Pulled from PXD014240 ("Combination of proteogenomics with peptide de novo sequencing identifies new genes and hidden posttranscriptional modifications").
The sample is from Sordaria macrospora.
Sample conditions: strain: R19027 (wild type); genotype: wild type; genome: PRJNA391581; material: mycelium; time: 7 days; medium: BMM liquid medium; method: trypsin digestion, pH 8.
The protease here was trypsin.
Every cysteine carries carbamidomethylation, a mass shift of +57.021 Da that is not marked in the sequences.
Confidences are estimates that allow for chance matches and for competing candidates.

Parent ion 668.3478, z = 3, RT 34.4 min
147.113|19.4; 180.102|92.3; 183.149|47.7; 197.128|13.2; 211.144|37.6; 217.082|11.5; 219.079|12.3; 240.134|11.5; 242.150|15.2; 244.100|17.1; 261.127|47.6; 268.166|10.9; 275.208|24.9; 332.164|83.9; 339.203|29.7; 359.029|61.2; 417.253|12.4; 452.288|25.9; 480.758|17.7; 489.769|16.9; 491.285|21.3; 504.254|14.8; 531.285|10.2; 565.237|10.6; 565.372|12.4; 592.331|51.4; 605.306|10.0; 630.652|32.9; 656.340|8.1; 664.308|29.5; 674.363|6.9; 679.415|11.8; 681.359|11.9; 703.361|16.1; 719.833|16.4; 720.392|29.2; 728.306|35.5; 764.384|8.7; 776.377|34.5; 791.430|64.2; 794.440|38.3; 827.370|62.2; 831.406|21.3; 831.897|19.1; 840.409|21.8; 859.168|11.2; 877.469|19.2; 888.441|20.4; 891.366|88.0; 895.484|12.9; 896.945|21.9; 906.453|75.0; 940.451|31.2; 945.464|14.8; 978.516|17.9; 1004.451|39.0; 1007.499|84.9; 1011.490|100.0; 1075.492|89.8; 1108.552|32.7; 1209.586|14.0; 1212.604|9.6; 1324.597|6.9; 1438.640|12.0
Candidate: LPLQLNDTTTDAQTSEKK
Estimated confidence: 99%
Competing matches: none close
Monoisotopic mass: 2002.0219 Da
Bonds covered: 16 of 17
Protein: Ras-GAP domain-containing protein (SMACR_02368, A0A8S8ZSU8)
Neutral mass: 2002.022 Da
Order not fixed by the main ion series: S15-E16
Peak assignments:
147.113|19.4 [y1+]; 180.102|92.3 [?]; 183.149|47.7 [a2+]; 197.128|13.2 [?]; 211.144|37.6 [b2+]; 217.082|11.5 [int. DT]; 219.079|12.3 [?]; 240.134|11.5 [?]; 242.150|15.2 [int. LQ]; 244.100|17.1 [?]; 261.127|47.6 [?]; 268.166|10.9 [?]; 275.208|24.9 [y2+]; 332.164|83.9 [?]; 339.203|29.7 [int. PLQ]; 359.029|61.2 [?]; 417.253|12.4 [?]; 452.288|25.9 [b4+]; 480.758|17.7 [?]; 489.769|16.9 [?]; 491.285|21.3 [y4+]; 504.254|14.8 [y9++]; 531.285|10.2 [?]; 565.237|10.6 [?]; 565.372|12.4 [b5+]; 592.331|51.4 [y5+]; 605.306|10.0 [y11++]; 630.652|32.9 [y17+++]; 656.340|8.1 [?]; 664.308|29.5 [?]; 674.363|6.9 [?]; 679.415|11.8 [b6+]; 681.359|11.9 [int. PLQLND]; 703.361|16.1 [y6-NH3+]; 719.833|16.4 [y13++]; 720.392|29.2 [y6+]; 728.306|35.5 [?]; 764.384|8.7 [?]; 776.377|34.5 [y14++]; 791.430|64.2 [y7+]; 794.440|38.3 [b7+]; 827.370|62.2 [?]; 831.406|21.3 [y15-H2O++]; 831.897|19.1 [y15-NH3++]; 840.409|21.8 [y15++]; 859.168|11.2 [?]; 877.469|19.2 [b8-H2O+]; 888.441|20.4 [y8-H2O+]; 891.366|88.0 [?]; 895.484|12.9 [b8+]; 896.945|21.9 [y16++]; 906.453|75.0 [y8+]; 940.451|31.2 [?]; 945.464|14.8 [y17++]; 978.516|17.9 [b9-H2O+]; 1004.451|39.0 [?]; 1007.499|84.9 [y9+]; 1011.490|100.0 [?]; 1075.492|89.8 [?]; 1108.552|32.7 [y10+]; 1209.586|14.0 [y11+]; 1212.604|9.6 [b11+]; 1324.597|6.9 [y12+]; 1438.640|12.0 [y13+]
Apparently also in the isolation window: IM(+15.99)ALYYENM(+15.99)R, charge 2, m/z 668.30; its peaks: 261.127 [b2+], 332.164 [b3+], 565.237 [y4+], 728.306 [y5+], 891.366 [y6+], 1004.451 [y7+], 1075.492 [y8+]